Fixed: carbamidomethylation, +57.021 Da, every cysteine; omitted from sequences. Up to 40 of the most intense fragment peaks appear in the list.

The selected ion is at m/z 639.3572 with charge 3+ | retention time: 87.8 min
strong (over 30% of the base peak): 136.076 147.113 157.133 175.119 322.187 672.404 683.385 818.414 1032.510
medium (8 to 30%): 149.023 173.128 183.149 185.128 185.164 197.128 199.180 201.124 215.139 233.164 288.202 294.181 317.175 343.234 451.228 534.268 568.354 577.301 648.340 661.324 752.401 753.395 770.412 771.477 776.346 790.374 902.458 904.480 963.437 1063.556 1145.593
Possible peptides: {"LRGGIADSFDLVSNKPVK": "90%"}
Mods: none
Molecular formula: C85H142N24O26
Theoretical neutral mass: 1915.0527 Da
Precursor mass error: -1.5 ppm
Share of listed intensity explained: 34%
Backbone bonds with an ion: 8 of 17
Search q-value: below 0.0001
Precursor neutral mass: 1915.050 Da
Residues whose order the peaks leave open: L1-A6, F9-D10, S13-K15, P16-V17
Peak annotations: 147.11 -> y1, 343.23 -> y3, 672.40 -> y6, 771.48 -> y7, 568.35 -> b6, 683.39 -> b7, 770.41 -> b8, 1032.51 -> b10, 1145.59 -> b11, 752.40 -> b8-H2O, 753.40 -> b8-NH3

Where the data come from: organism=Schistosoma mansoni. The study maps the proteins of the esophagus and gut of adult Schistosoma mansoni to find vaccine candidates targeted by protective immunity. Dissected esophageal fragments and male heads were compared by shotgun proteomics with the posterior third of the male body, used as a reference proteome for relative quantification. Sample details: material: male posterior third (back end); time: adult, 45 days after mouse infection; sex: male. Digestion enzyme: trypsin.